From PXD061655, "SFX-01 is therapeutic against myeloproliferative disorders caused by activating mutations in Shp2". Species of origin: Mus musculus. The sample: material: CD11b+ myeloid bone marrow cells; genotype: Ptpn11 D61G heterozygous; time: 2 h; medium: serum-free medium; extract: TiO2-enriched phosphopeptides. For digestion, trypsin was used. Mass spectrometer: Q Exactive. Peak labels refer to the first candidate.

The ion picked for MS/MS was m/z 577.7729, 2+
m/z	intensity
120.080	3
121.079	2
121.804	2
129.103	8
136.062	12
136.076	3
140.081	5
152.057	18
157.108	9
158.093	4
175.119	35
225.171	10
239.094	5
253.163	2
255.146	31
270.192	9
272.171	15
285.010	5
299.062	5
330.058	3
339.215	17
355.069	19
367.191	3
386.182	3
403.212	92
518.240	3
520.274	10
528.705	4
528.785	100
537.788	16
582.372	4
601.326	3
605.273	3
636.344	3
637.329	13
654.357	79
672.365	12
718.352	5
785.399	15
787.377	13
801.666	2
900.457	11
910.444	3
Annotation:
175.119  y1
272.171  y2
403.212  y3
518.240  y4
605.273  y5
718.352  y6
270.192  b2
157.108  y1-18
158.093  y1-17
255.146  y2-17
386.182  y3-17
787.377  y7-98
900.457  y8-98
253.163  b2-17
339.215  b3-98
654.357  b6-98
785.399  b7-98
528.785  p-98(2+)
Candidates:
- RIS(ph)LSDMPR, very high
Mods: phosphorylation on S3; Matched intensity: 72%; Bond coverage: 7 of 8; Protein: Protein kinase C binding protein 1 (Zmynd8, Q80Y82); Location: 447-455; Species: Mus musculus; Residues the ladder does not order: R1-I2